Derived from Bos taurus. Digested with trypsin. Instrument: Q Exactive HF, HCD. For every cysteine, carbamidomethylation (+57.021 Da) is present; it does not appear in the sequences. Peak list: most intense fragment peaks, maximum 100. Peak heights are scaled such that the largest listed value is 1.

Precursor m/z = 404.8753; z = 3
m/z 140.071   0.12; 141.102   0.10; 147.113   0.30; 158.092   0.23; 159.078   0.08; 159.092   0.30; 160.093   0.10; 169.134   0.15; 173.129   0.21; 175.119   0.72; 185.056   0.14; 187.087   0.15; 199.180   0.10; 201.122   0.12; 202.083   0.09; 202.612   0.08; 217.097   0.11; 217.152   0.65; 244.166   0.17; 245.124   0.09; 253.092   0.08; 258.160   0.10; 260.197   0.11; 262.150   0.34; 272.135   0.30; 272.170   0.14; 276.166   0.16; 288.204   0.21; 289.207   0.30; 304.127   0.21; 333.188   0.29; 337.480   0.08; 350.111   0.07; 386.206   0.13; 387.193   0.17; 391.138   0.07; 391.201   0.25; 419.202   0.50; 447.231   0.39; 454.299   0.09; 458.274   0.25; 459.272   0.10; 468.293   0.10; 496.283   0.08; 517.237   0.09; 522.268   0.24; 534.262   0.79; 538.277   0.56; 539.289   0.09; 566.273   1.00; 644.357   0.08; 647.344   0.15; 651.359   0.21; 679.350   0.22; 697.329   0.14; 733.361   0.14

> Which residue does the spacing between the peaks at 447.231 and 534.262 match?
The gap comes to 87.031. The residue that fits is serine (S), residue mass 87.032.

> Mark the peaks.
175.12 y1 +R | 262.15 y2 +S | 333.19 y3 +A | 447.23 y4 +N | 534.26 y5 +S | 647.34 y6 +L | 272.14 b2 +RD | 419.20 b3 +F | 566.27 b4 +F | 679.35 b5 +L | 158.09 y1-NH3 | 245.12 y2-NH3 | 517.24 y5-NH3 | 538.28 a4 | 651.36 a5 | 173.13 internal LS-CO | 201.12 internal LS | 202.08 internal SN | 386.21 internal LSNA

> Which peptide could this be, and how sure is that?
{"RDFFLSNASR": "99%"}

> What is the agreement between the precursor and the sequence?
That is an error of -0.5 ppm, since the calculated m/z is 404.8755.

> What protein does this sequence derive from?
Calpain-1 catalytic subunit (CAPN1, Q27970), residues 464 to 473.

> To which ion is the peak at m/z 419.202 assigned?
The peak at m/z 419.202 is the ion b3, which here means the first 3 residues (RDF), charge 1+.

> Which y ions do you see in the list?
y1, y2, y3, y4, y5 and y6.